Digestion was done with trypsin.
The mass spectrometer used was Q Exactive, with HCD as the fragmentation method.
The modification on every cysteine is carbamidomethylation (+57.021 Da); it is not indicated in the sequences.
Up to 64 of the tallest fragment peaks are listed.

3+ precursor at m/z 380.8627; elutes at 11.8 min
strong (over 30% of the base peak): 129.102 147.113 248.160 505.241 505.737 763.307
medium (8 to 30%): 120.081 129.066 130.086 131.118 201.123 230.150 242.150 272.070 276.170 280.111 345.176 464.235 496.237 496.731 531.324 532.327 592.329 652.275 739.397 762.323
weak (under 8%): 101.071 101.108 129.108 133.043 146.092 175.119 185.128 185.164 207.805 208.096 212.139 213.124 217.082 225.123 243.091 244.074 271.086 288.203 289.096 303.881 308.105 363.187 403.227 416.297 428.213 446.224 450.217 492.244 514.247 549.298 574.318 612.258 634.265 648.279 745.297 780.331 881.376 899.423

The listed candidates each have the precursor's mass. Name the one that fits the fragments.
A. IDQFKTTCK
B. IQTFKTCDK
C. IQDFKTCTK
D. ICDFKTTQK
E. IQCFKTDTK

(E)
Matched ions (b and y): 2 for A, 5 for B, 6 for C, 2 for D and 10 for E.

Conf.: very high, 99%
Annotation: 101.071 = Imm-Q | 101.108 = Imm-K | 120.081 = Imm-F | 129.102 = y1-H2O | 130.086 = y1-NH3 | 133.043 = Imm-C(cam) | 147.113 = y1 | 217.082 = int TD | 225.123 = b2-NH3 | 230.150 = y2-H2O | 242.150 = b2 | 248.160 = y2 | 276.170 = int FK | 280.111 = int CF-CO | 289.096 = int QC | 308.105 = int CF | 345.176 = y3-H2O | 363.187 = y3 | 446.224 = y4-H2O | 450.217 = y7²⁺ | 464.235 = y4 | 492.244 = int FKTD | 505.241 = y8-H2O²⁺ | 505.737 = y8-NH3²⁺ | 514.247 = y8²⁺ | 574.318 = y5-H2O | 592.329 = y5 | 739.397 = y6 | 899.423 = y7